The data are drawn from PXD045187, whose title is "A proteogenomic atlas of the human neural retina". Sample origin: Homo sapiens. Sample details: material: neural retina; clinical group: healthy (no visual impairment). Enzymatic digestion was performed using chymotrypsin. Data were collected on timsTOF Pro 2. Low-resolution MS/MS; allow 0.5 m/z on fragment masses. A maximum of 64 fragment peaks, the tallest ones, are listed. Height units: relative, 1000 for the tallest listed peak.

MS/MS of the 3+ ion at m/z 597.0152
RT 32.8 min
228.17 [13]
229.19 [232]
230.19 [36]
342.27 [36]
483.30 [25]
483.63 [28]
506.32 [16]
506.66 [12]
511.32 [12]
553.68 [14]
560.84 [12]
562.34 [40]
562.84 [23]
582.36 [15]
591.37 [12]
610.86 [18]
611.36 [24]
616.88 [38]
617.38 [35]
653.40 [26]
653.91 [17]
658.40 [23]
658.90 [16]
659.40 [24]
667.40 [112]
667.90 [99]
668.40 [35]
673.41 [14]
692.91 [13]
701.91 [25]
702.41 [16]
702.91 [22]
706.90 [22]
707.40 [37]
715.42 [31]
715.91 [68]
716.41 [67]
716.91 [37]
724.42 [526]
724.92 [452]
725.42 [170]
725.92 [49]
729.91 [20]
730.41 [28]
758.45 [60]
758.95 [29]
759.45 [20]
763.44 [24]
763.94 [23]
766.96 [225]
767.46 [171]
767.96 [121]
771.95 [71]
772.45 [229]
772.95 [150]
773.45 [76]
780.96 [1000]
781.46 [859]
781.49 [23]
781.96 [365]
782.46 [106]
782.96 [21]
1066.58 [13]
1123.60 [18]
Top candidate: INTPRKEGGLGPLNIPL - 0.99
Modifications: none
Formula: C80H137N23O23
Calculated monoisotopic mass: 1788.0258 Da
Matched intensity: 32%
Bonds covered: 5 of 16
Protein: Peroxiredoxin-2 (PRDX2, P32119)
Observed mass: 1788.024 Da
Order not shown by the fragments: I1-L10, P12-L13, P16-L17
Ions assigned:
228.17 [13] unknown
229.19 [232] y2
230.19 [36] unknown
342.27 [36] y3
483.30 [25] unknown
483.63 [28] unknown
506.32 [16] unknown
506.66 [12] unknown
511.32 [12] unknown
553.68 [14] unknown
560.84 [12] unknown
562.34 [40] b11²⁺
562.84 [23] unknown
582.36 [15] unknown
591.37 [12] unknown
610.86 [18] unknown
611.36 [24] unknown
616.88 [38] unknown
617.38 [35] unknown
653.40 [26] unknown
653.91 [17] unknown
658.40 [23] unknown
658.90 [16] unknown
659.40 [24] unknown
667.40 [112] b13²⁺
667.90 [99] unknown
668.40 [35] unknown
673.41 [14] unknown
692.91 [13] unknown
701.91 [25] unknown
702.41 [16] unknown
702.91 [22] unknown
706.90 [22] unknown
707.40 [37] unknown
715.42 [31] unknown
715.91 [68] unknown
716.41 [67] unknown
716.91 [37] unknown
724.42 [526] b14²⁺
724.92 [452] unknown
725.42 [170] unknown
725.92 [49] unknown
729.91 [20] unknown
730.41 [28] unknown
758.45 [60] unknown
758.95 [29] unknown
759.45 [20] unknown
763.44 [24] unknown
763.94 [23] unknown
766.96 [225] unknown
767.46 [171] unknown
767.96 [121] unknown
771.95 [71] unknown
772.45 [229] unknown
772.95 [150] unknown
773.45 [76] unknown
780.96 [1000] b15²⁺
781.46 [859] unknown
781.49 [23] unknown
781.96 [365] unknown
782.46 [106] unknown
782.96 [21] unknown
1066.58 [13] b10
1123.60 [18] b11